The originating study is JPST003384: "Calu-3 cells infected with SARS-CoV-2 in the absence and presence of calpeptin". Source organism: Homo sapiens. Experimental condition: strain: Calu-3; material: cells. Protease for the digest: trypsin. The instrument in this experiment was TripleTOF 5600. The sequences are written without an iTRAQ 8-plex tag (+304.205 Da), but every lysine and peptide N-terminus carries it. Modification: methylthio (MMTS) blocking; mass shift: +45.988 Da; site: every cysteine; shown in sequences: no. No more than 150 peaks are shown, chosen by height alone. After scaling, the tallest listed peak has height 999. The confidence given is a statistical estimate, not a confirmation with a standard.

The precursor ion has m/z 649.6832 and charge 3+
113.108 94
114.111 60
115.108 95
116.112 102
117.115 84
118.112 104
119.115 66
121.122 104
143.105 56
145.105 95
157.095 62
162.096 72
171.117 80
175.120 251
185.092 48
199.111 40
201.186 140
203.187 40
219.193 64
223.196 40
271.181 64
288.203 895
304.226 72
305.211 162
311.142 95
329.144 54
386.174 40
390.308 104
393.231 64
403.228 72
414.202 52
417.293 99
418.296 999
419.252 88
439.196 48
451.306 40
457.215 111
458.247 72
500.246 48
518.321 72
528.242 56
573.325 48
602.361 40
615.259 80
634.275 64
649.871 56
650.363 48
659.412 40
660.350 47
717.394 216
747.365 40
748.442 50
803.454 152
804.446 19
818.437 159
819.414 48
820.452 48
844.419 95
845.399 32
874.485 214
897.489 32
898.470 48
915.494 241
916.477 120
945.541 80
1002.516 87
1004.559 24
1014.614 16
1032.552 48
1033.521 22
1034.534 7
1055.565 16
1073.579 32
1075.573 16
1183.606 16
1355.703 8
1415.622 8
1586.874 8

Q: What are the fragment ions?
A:
ion	m/z
reporter	113.11
reporter	114.11
reporter	115.11
reporter	116.11
reporter	117.12
reporter	118.11
reporter	119.12
reporter	121.12
y1	175.12
PS internal	185.09
y2-NH3	271.18
y2	288.20
whole tag	305.21
PSGS internal	329.14
a1	390.31
y3	403.23
b1	418.30
y9++	458.25
y5	573.33
b4	659.41
y7	717.39
b6	803.45
y8	818.44
b7	874.49
y9-H2O	897.49
y9-NH3	898.47
y9	915.49
b8	945.54
y10	1002.52
b9	1032.55
y11-H2O	1055.57
y11	1073.58
y13-H2O	1183.61

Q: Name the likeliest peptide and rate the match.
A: LPSGSGAASPTGSAVDIR (probable)

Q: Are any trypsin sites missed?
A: Zero.

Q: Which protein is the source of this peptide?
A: Neuroblast differentiation-associated protein AHNAK (AHNAK, Q09666), residues 208 to 225.

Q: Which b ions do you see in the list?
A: b1, b4, b6, b7, b8 and b9.